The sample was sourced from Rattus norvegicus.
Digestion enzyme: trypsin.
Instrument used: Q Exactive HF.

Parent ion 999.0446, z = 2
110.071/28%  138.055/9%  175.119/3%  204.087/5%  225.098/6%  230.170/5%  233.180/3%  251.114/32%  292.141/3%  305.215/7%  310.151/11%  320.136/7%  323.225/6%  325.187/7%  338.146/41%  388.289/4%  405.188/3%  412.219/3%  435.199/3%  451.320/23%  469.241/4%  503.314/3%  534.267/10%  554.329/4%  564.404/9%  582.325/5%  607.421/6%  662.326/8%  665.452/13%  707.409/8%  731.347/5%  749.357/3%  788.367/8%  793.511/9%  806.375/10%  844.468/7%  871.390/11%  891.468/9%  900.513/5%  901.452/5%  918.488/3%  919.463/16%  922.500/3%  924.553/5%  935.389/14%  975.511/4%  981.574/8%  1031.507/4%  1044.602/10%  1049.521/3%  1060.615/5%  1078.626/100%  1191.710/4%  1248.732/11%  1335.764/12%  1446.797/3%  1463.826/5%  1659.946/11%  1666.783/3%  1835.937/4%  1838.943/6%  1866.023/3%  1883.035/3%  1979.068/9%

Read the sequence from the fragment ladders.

Precursor neutral mass is 1996.075 Da (m/z 999.0446, charge state 2+).

y-ion ladder, read starting at the C-terminus, from H2O plus a proton (19.018):
y1 451.320: +432.302 = K(+304.21)
y2 564.404: +113.084 = L/I
y3 665.452: +101.048 = T
y4 793.511: +128.059 = Q
y5 924.553: +131.042 = M
y6 981.574: +57.021 = G
y7 1078.626: +97.052 = P
y8 1191.710: +113.084 = L/I
y9 1248.732: +57.022 = G
y10 1335.764: +87.032 = S
y11 1463.826: +128.062 = Q
y13 1659.946: +196.120 = possibly P + V (order not shown)
From: last y ion; to: whole peptide (MH+); difference: 337.14 = an unresolved gap

From the N-terminus, the b series, with one proton (1.007) as its origin:
b2 251.114: +250.107 = possibly S + Y (order not shown)
b3 338.146: +87.032 = S
b4 435.199: +97.053 = P
b5 534.267: +99.068 = V
b6 662.326: +128.059 = Q
b7 749.357: +87.031 = S
b8 806.375: +57.018 = G
b9 919.463: +113.088 = L/I

Sequence with mass gaps: [250.107 Da]SPVQSGLPGMQTLK[TMTpro]. Read L as L or I.

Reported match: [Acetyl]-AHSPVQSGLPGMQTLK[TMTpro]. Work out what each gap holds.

250.107: [Acetyl]-AH, 250.107 by calculation
Peptide mass: 1996.074 Da (calculated).

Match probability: 99%
Explained peaks:
* 110.071 = Imm-H
* 225.098 = internal HS
* 251.114 = b2
* 305.215 = whole tag
* 310.151 = a3
* 320.136 = b3-H2O
* 325.187 = internal PVQ
* 338.146 = b3
* 412.219 = internal SPVQ
* 435.199 = b4
* 451.320 = y1
* 469.241 = internal PVQSG
* 534.267 = b5
* 564.404 = y2
* 582.325 = internal PVQSGL
* 662.326 = b6
* 665.452 = y3
* 731.347 = b7-H2O
* 749.357 = b7
* 788.367 = b8-H2O
* 793.511 = y4
* 806.375 = b8
* 891.468 = a9
* 901.452 = b9-H2O
* 919.463 = b9
* 924.553 = y5
* 981.574 = y6
* 1060.615 = y7-H2O
* 1078.626 = y7
* 1191.710 = y8
* 1248.732 = y9
* 1335.764 = y10
* 1446.797 = y11-NH3
* 1463.826 = y11
* 1659.946 = y13
* 1866.023 = y15-H2O